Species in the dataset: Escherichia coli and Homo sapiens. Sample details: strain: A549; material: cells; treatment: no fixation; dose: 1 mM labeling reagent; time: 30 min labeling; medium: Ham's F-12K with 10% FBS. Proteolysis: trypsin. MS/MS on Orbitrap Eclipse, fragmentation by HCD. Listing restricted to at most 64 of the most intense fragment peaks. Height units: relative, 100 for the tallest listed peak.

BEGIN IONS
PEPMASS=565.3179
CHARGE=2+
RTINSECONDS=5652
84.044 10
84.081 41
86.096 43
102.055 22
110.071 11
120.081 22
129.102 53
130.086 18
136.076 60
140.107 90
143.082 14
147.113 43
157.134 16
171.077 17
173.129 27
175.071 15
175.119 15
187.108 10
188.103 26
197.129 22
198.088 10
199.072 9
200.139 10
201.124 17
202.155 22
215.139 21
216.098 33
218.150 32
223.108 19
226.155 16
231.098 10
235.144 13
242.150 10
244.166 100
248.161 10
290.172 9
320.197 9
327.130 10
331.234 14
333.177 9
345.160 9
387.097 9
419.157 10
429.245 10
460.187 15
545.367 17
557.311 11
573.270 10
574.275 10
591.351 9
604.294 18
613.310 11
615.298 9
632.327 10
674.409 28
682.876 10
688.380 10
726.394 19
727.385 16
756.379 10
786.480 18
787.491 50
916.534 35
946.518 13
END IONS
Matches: {"K(prop)C(cam)DLISIPK": "probable"}
Monoisotopic mass: 1128.6213 Da
Error: -0.0 ppm
Source protein: Coronin-1C (CORO1C, Q9ULV4)
Residues: 419-427
Residues whose order the peaks leave open: K1-C2, I5-I7
Peaks accounted for: 84.081 -> Imm-K-NH3 | 86.096 -> Imm-L/I | 129.102 -> y1-H2O | 130.086 -> y1-NH3 | 147.113 -> y1 | 157.134 -> a1 | 226.155 -> y2-H2O | 244.166 -> y2 | 345.160 -> b2 | 460.187 -> b3 | 573.270 -> b4